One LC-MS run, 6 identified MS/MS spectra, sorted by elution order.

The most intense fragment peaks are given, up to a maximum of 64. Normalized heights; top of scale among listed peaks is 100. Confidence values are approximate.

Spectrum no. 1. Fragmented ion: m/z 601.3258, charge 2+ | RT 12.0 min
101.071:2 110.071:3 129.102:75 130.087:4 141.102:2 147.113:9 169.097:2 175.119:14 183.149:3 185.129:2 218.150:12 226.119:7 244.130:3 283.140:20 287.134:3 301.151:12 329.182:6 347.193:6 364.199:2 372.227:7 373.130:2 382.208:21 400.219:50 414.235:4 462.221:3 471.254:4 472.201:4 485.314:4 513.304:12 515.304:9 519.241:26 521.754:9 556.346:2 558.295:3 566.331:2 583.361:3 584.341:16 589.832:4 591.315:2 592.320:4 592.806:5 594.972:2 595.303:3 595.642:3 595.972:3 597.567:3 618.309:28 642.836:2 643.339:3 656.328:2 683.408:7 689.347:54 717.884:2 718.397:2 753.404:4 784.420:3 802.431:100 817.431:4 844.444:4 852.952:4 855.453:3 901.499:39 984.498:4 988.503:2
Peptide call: GDKVLAVGDEAK
Assignment confidence: secure
Lower-ranked matches: n/a
Peak annotations:
101.071 2 unassigned
110.071 3 unassigned
129.102 75 y1-H2O
130.087 4 y1-NH3
141.102 2 unassigned
147.113 9 y1
169.097 2 unassigned
175.119 14 unassigned
183.149 3 unassigned
185.129 2 int. LA
218.150 12 y2
226.119 7 unassigned
244.130 3 int. DK
283.140 20 b3-H2O
287.134 3 unassigned
301.151 12 b3
329.182 6 y3-H2O
347.193 6 y3
364.199 2 unassigned
372.227 7 a4
373.130 2 unassigned
382.208 21 b4-H2O
400.219 50 b4
414.235 4 unassigned
462.221 3 y4
471.254 4 unassigned
472.201 4 unassigned
485.314 4 unassigned
513.304 12 b5
515.304 9 y10++
519.241 26 y5
521.754 9 unassigned
556.346 2 a6
558.295 3 unassigned
566.331 2 b6-H2O
583.361 3 unassigned
584.341 16 b6
589.832 4 unassigned
591.315 2 unassigned
592.320 4 precursor-H2O++
592.806 5 precursor-NH3++
594.972 2 unassigned
595.303 3 unassigned
595.642 3 unassigned
595.972 3 unassigned
597.567 3 unassigned
618.309 28 y6
642.836 2 unassigned
643.339 3 unassigned
656.328 2 unassigned
683.408 7 b7
689.347 54 y7
717.884 2 unassigned
718.397 2 unassigned
753.404 4 unassigned
784.420 3 y8-H2O
802.431 100 y8
817.431 4 unassigned
844.444 4 unassigned
852.952 4 unassigned
855.453 3 b9
901.499 39 y9
984.498 4 b10
988.503 2 unassigned

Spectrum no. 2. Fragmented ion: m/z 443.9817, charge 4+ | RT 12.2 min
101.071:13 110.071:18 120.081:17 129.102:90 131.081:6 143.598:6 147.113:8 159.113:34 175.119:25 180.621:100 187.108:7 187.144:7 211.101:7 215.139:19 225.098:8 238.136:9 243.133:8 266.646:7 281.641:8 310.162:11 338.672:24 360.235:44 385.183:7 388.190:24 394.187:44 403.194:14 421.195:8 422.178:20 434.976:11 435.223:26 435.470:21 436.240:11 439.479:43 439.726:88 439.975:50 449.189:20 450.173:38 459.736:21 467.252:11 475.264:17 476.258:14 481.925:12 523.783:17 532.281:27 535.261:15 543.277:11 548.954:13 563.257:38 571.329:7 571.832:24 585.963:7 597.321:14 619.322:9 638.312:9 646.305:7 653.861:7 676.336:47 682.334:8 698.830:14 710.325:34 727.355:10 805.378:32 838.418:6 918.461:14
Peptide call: QSNHLFKLEGSGDGKR
Assignment confidence: secure
Lower-ranked matches: n/a
Peak annotations:
101.071 13 a1
110.071 18 imm. H
120.081 17 imm. F
129.102 90 unassigned
131.081 6 unassigned
143.598 6 y2-NH3++
147.113 8 unassigned
159.113 34 unassigned
175.119 25 y1
180.621 100 y3++
187.108 7 unassigned
187.144 7 unassigned
211.101 7 unassigned
215.139 19 int. LE-CO
225.098 8 b4-H2O++
238.136 9 y4++
243.133 8 int. LE
266.646 7 y5++
281.641 8 b5-H2O++
310.162 11 y6++
338.672 24 y7++
360.235 44 y3
385.183 7 unassigned
388.190 24 unassigned
394.187 44 y8-H2O++
403.194 14 y8++
421.195 8 unassigned
422.178 20 unassigned
434.976 11 unassigned
435.223 26 unassigned
435.470 21 unassigned
436.240 11 y12+++
439.479 43 precursor-H2O++++
439.726 88 precursor-NH3++++
439.975 50 precursor-NH3++++ 13C
449.189 20 b4-H2O
450.173 38 b4-NH3
459.736 21 y9++
467.252 11 unassigned
475.264 17 y4
476.258 14 b8-NH3++
481.925 12 y13+++
523.783 17 y10++
532.281 27 y5
535.261 15 unassigned
543.277 11 unassigned
548.954 13 y15+++
563.257 38 b5-NH3
571.329 7 unassigned
571.832 24 unassigned
585.963 7 unassigned
597.321 14 y11++
619.322 9 y6
638.312 9 unassigned
646.305 7 unassigned
653.861 7 y12++
676.336 47 y7
682.334 8 unassigned
698.830 14 b13-NH3++
710.325 34 b6-NH3
727.355 10 b6
805.378 32 y8
838.418 6 b7-NH3
918.461 14 y9

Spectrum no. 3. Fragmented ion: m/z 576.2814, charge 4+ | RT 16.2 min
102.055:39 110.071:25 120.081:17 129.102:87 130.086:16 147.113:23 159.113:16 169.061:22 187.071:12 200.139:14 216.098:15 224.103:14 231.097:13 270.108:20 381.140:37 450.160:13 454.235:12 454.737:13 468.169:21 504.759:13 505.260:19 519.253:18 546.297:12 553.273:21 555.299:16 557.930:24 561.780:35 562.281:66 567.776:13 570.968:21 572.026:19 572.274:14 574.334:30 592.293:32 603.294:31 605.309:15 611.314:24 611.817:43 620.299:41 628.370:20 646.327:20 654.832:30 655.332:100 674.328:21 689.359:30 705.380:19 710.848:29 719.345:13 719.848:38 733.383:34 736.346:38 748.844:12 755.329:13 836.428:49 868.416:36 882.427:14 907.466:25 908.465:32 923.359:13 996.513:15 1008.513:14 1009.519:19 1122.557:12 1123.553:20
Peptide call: SFRDVMKNSSETNTLDKSDK
Assignment confidence: probable
Lower-ranked matches: n/a
Peak annotations:
102.055 39 imm. E
110.071 25 unassigned
120.081 17 imm. F
129.102 87 y1-H2O
130.086 16 y1-NH3
147.113 23 y1
159.113 16 unassigned
169.061 22 unassigned
187.071 12 unassigned
200.139 14 unassigned
216.098 15 unassigned
224.103 14 unassigned
231.097 13 unassigned
270.108 20 unassigned
381.140 37 unassigned
450.160 13 unassigned
454.235 12 unassigned
454.737 13 unassigned
468.169 21 unassigned
504.759 13 unassigned
505.260 19 unassigned
519.253 18 unassigned
546.297 12 unassigned
553.273 21 unassigned
555.299 16 unassigned
557.930 24 unassigned
561.780 35 unassigned
562.281 66 unassigned
567.776 13 b10-H2O++
570.968 21 unassigned
572.026 19 precursor-NH3++++
572.274 14 precursor-NH3++++ 13C
574.334 30 unassigned
592.293 32 y5
603.294 31 unassigned
605.309 15 b5
611.314 24 unassigned
611.817 43 unassigned
620.299 41 unassigned
628.370 20 unassigned
646.327 20 unassigned
654.832 30 unassigned
655.332 100 unassigned
674.328 21 unassigned
689.359 30 unassigned
705.380 19 y6
710.848 29 unassigned
719.345 13 b19+++
719.848 38 y13++
733.383 34 unassigned
736.346 38 b6
748.844 12 b13++
755.329 13 unassigned
836.428 49 unassigned
868.416 36 unassigned
882.427 14 unassigned
907.466 25 unassigned
908.465 32 unassigned
923.359 13 unassigned
996.513 15 unassigned
1008.513 14 unassigned
1009.519 19 unassigned
1122.557 12 unassigned
1123.553 20 unassigned
Looks chimeric with: EGTESVNTAFDARAEK (3+), giving 187.071 b2, 574.334 y5, 689.359 y6, 836.428 y7, 907.466 y8, 1008.513 y9, 1122.557 y10

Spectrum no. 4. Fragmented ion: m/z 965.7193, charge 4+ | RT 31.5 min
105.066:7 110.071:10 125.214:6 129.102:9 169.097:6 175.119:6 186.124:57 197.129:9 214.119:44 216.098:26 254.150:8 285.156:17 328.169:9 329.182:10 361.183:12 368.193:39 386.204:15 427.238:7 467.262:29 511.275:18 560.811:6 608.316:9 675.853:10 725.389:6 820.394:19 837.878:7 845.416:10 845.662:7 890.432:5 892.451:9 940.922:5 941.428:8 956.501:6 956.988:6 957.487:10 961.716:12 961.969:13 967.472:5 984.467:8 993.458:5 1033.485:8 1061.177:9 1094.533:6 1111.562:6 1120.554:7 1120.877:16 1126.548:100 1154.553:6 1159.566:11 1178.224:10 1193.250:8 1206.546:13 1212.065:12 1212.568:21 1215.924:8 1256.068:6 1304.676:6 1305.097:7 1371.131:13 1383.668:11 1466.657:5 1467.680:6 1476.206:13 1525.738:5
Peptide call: SQLAEKAGVHVTEVTNMAIWGNHSSTQYPDFTNAR
Assignment confidence: probable
Lower-ranked matches: n/a
Peak annotations:
105.066 7 unassigned
110.071 10 imm. H
125.214 6 unassigned
129.102 9 unassigned
169.097 6 unassigned
175.119 6 y1
186.124 57 unassigned
197.129 9 unassigned
214.119 44 unassigned
216.098 26 b2
254.150 8 unassigned
285.156 17 unassigned
328.169 9 unassigned
329.182 10 b3
361.183 12 unassigned
368.193 39 unassigned
386.204 15 unassigned
427.238 7 unassigned
467.262 29 unassigned
511.275 18 b10++
560.811 6 b11++
608.316 9 y5
675.853 10 b13++
725.389 6 b14++
820.394 19 y7
837.878 7 unassigned
845.416 10 unassigned
845.662 7 unassigned
890.432 5 unassigned
892.451 9 unassigned
940.922 5 y16++
941.428 8 y16++ 13C
956.501 6 unassigned
956.988 6 unassigned
957.487 10 unassigned
961.716 12 unassigned
961.969 13 unassigned
967.472 5 unassigned
984.467 8 unassigned
993.458 5 unassigned
1033.485 8 unassigned
1061.177 9 unassigned
1094.533 6 unassigned
1111.562 6 unassigned
1120.554 7 unassigned
1120.877 16 unassigned
1126.548 100 unassigned
1154.553 6 unassigned
1159.566 11 unassigned
1178.224 10 unassigned
1193.250 8 unassigned
1206.546 13 unassigned
1212.065 12 unassigned
1212.568 21 y10
1215.924 8 unassigned
1256.068 6 unassigned
1304.676 6 unassigned
1305.097 7 unassigned
1371.131 13 unassigned
1383.668 11 unassigned
1466.657 5 unassigned
1467.680 6 unassigned
1476.206 13 unassigned
1525.738 5 unassigned

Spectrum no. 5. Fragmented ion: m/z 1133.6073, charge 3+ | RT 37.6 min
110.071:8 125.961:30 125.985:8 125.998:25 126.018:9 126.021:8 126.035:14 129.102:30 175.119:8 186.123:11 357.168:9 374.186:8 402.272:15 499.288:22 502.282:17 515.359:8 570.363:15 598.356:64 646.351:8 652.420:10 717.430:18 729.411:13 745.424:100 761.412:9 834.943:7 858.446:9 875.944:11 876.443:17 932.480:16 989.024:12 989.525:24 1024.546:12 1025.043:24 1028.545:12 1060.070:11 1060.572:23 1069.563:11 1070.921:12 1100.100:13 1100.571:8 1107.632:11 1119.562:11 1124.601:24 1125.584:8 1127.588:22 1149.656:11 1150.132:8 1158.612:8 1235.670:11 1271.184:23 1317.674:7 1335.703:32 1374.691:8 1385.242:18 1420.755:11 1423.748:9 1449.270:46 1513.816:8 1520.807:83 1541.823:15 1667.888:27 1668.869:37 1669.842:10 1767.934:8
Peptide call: MGKGKGAVEGWVAVVRPGNILFEVGGVTESQAR
Assignment confidence: probable
Lower-ranked matches: n/a
Peak annotations:
110.071 8 unassigned
125.961 30 unassigned
125.985 8 unassigned
125.998 25 unassigned
126.018 9 unassigned
126.021 8 unassigned
126.035 14 unassigned
129.102 30 unassigned
175.119 8 y1
186.123 11 unassigned
357.168 9 unassigned
374.186 8 b4
402.272 15 unassigned
499.288 22 unassigned
502.282 17 b5
515.359 8 unassigned
570.363 15 unassigned
598.356 64 unassigned
646.351 8 unassigned
652.420 10 unassigned
717.430 18 unassigned
729.411 13 b8
745.424 100 unassigned
761.412 9 unassigned
834.943 7 unassigned
858.446 9 b9
875.944 11 unassigned
876.443 17 unassigned
932.480 16 unassigned
989.024 12 unassigned
989.525 24 unassigned
1024.546 12 unassigned
1025.043 24 unassigned
1028.545 12 unassigned
1060.070 11 unassigned
1060.572 23 unassigned
1069.563 11 unassigned
1070.921 12 y31+++
1100.100 13 y21++
1100.571 8 unassigned
1107.632 11 unassigned
1119.562 11 unassigned
1124.601 24 unassigned
1125.584 8 unassigned
1127.588 22 unassigned
1149.656 11 unassigned
1150.132 8 unassigned
1158.612 8 unassigned
1235.670 11 unassigned
1271.184 23 y24++
1317.674 7 unassigned
1335.703 32 y25++
1374.691 8 y13-H2O
1385.242 18 y26++
1420.755 11 y27++
1423.748 9 unassigned
1449.270 46 y28++
1513.816 8 unassigned
1520.807 83 unassigned
1541.823 15 y30++
1667.888 27 unassigned
1668.869 37 unassigned
1669.842 10 unassigned
1767.934 8 unassigned
Looks chimeric with: KLDAAVFPGMQGGPLMHIIAAK (2+), giving 402.272 y4, 499.288 b5, 515.359 y5, 598.356 b6, 745.424 b7, 1107.632 y11, 1423.748 y14, 1520.807 y15, 1667.888 y16

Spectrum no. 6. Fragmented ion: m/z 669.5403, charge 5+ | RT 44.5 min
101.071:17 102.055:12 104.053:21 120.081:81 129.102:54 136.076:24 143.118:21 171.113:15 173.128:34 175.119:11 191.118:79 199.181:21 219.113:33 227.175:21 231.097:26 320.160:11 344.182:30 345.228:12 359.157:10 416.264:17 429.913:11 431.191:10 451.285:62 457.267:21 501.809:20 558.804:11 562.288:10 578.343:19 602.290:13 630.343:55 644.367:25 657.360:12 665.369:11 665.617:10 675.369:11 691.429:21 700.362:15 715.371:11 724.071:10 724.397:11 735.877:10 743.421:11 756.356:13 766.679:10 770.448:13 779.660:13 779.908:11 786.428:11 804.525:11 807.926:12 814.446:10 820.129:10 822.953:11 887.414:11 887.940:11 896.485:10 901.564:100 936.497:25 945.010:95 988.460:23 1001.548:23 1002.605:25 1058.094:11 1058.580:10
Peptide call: KDDPKMTVLLEEAVNSYTKTYMAGNQALGR
Assignment confidence: probable
Lower-ranked matches: n/a
Peak annotations:
101.071 17 imm. Q
102.055 12 imm. E
104.053 21 imm. M
120.081 81 unassigned
129.102 54 unassigned
136.076 24 imm. Y
143.118 21 unassigned
171.113 15 unassigned
173.128 34 unassigned
175.119 11 y1
191.118 79 unassigned
199.181 21 unassigned
219.113 33 unassigned
227.175 21 unassigned
231.097 26 unassigned
320.160 11 unassigned
344.182 30 unassigned
345.228 12 y3
359.157 10 b3
416.264 17 y4
429.913 11 unassigned
431.191 10 unassigned
451.285 62 unassigned
457.267 21 unassigned
501.809 20 unassigned
558.804 11 unassigned
562.288 10 unassigned
578.343 19 unassigned
602.290 13 unassigned
630.343 55 unassigned
644.367 25 unassigned
657.360 12 unassigned
665.369 11 unassigned
665.617 10 unassigned
675.369 11 unassigned
691.429 21 unassigned
700.362 15 b12++
715.371 11 y7
724.071 10 unassigned
724.397 11 unassigned
735.877 10 b13++
743.421 11 unassigned
756.356 13 unassigned
766.679 10 unassigned
770.448 13 unassigned
779.660 13 unassigned
779.908 11 unassigned
786.428 11 y8
804.525 11 unassigned
807.926 12 unassigned
814.446 10 unassigned
820.129 10 unassigned
822.953 11 unassigned
887.414 11 unassigned
887.940 11 y16++
896.485 10 unassigned
901.564 100 unassigned
936.497 25 unassigned
945.010 95 unassigned
988.460 23 unassigned
1001.548 23 unassigned
1002.605 25 unassigned
1058.094 11 unassigned
1058.580 10 unassigned
Looks chimeric with: AFTELLLPFKDNPGMTPLLQFKR (4+), giving 219.113 b2, 320.160 b3, 562.288 b5, 578.343 y4, 675.369 b6, 691.429 y5, 901.564 y7, 1002.605 y8

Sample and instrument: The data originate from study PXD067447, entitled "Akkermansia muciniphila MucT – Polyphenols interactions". The sample was prepared from Akkermansia muciniphila ATCC BAA-835. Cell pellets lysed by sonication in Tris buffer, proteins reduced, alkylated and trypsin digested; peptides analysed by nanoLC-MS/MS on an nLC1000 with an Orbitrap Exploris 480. Sample details: strain: MucT (ATCC BAA-835); material: cells; medium: basal medium; treatment: vehicle control; time: 21 h. The digesting enzyme was trypsin. Tandem mass spectra were obtained on Orbitrap Exploris 480 by means of HCD fragmentation.